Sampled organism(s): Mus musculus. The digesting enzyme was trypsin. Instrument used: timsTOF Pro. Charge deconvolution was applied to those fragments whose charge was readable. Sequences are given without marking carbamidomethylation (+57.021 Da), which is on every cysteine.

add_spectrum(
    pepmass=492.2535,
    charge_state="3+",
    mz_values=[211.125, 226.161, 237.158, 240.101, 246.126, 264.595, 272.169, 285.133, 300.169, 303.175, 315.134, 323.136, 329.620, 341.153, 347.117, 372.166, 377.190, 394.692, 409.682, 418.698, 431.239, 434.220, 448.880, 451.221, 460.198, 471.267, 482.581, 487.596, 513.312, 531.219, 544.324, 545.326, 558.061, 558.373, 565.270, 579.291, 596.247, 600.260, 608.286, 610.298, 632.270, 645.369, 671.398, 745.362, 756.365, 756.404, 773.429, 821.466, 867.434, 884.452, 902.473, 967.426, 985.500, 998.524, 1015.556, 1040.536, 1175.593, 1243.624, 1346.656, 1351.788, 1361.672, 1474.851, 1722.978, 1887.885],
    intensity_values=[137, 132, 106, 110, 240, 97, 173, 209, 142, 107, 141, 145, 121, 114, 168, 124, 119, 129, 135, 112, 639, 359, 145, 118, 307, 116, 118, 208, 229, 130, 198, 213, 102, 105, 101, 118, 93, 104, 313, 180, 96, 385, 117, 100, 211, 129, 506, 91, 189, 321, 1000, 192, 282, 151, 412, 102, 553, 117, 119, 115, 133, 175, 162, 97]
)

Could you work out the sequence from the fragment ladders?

For precursor m/z 492.2535 and charge 3+: neutral mass 1473.739 Da.

y series (read from the C-terminus; start 19.018, water plus a proton):
y? 431.239: +412.221 = a gap that this step does not resolve
y? 544.324: +113.085 = L/I
y? 645.369: +101.045 = T
y? 773.429: +128.060 = Q
y? 902.473: +129.044 = E
y? 1015.556: +113.083 = L/I
y? 1175.593: +160.037 = C(+57.02)
y? 1361.672: +186.079 = W
MH+ minus the last y ion: 113.07 = L/I

Starting from a proton (1.007), the b series reads from the N-terminus:
b2 300.169: +299.162 = a gap that fits L/I + W (order open)
b3 460.198: +160.029 = C(+57.02)

Together the steps give LWCLEQTL[412.221], with each open stretch written as its mass. Leu and Ile weigh the same, so both are written L.

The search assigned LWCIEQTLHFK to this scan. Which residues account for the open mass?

412.221 = HFK (calculated 412.222)
Calculated mass 1473.744 Da; observed 1473.739 Da.

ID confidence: 0.99
Fragment assignments: 285.13 (HF internal), 300.17 (b2), 347.12 (WC internal), 431.24 (y3), 460.20 (b3), 531.22 (CIEQ internal), 544.32 (y4), 579.29 (y9-H2O++), 645.37 (y5), 756.40 (y6-NH3), 773.43 (y6), 884.45 (y7-H2O), 902.47 (y7), 998.52 (y8-NH3), 1015.56 (y8), 1175.59 (y9), 1361.67 (y10)